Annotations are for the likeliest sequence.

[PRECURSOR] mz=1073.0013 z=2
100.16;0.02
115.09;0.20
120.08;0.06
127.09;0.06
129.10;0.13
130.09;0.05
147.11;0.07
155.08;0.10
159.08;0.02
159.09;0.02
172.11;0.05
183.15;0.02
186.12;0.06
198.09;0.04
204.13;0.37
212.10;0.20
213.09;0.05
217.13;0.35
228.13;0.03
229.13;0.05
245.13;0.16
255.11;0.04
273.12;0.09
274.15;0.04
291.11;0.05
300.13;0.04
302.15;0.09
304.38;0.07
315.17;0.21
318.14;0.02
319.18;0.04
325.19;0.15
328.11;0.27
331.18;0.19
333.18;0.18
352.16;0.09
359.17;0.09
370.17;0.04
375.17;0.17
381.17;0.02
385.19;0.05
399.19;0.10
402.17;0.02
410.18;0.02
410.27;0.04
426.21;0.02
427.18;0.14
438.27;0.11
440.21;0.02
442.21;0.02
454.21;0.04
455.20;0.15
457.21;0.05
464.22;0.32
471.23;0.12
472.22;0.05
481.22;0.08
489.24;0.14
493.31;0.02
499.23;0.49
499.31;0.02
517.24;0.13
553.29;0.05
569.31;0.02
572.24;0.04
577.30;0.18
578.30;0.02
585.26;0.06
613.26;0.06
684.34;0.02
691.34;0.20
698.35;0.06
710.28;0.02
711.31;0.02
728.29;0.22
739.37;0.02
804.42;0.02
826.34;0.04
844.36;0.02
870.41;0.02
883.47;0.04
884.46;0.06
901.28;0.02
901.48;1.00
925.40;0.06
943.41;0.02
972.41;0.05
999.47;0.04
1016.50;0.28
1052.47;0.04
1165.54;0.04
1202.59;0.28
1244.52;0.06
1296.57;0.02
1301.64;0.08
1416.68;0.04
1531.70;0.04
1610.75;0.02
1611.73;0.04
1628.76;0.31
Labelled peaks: 120.08 imm F; 127.09 int. GP-CO; 129.10 y1-H2O; 130.09 y1-NH3; 147.11 y1; 155.08 int. GP; 159.08 b2; 159.09 imm W; 186.12 y2-H2O; 198.09 b3-H2O; 204.13 y2; 212.10 int. GGP; 213.09 int. PD; 217.13 int. PF-CO; 228.13 int. LN; 245.13 int. PF; 255.11 b4-H2O; 273.12 b4; 302.15 int. GPF; 315.17 y3-H2O; 325.19 int. PLN; 328.11 int. PDD; 333.18 y3; 352.16 b5-H2O; 359.17 int. NLM; 370.17 b5; 427.18 int. PDDV; 438.27 int. PLNL; 440.21 int. DPLN; 457.21 int. PFPD; 464.22 y4; 489.24 a6; 499.23 b6-H2O; 517.24 b6; 569.31 int. PLNLM; 572.24 int. PFPDD; 577.30 y5; 613.26 int. PDDVW; 691.34 y6; 698.35 int. PLNLME; 711.31 b8-H2O; 728.29 int. PDDVWD; 804.42 y7; 826.34 b9-H2O; 844.36 b9; 883.47 y8-H2O; 884.46 y8-NH3; 901.48 y8; 925.40 b10-H2O; 943.41 b10; 999.47 y9-NH3; 1016.50 y9; 1202.59 y10; 1244.52 b12; 1301.64 y11; 1416.68 y12; 1531.70 y13; 1610.75 y14-H2O; 1611.73 y14-NH3; 1628.76 y14
Best candidate: GTGGPFPDDVWDPLNLMEGK
Probability: 0.99
Close rivals: none found
Modified residues: none; Formula: C96H141N23O31S; Theoretical neutral mass: 2143.9885 Da; Precursor error: -0.2 ppm; Explained intensity: 78%; Cleavages seen: 17 of 19; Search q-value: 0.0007; Observed mass: 2143.988 Da

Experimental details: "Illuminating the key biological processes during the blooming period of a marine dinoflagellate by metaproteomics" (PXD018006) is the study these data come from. The biological material was derived from Prorocentrum donghaiense. Conditions of this sample: material: cells (field phytoplankton); setting: coastal sea, dinoflagellate bloom area; extract: tryptic peptides, high-pH reversed-phase fraction. Protein digestion was performed with trypsin. Recorded with HCD fragmentation (instrument: Q Exactive HF).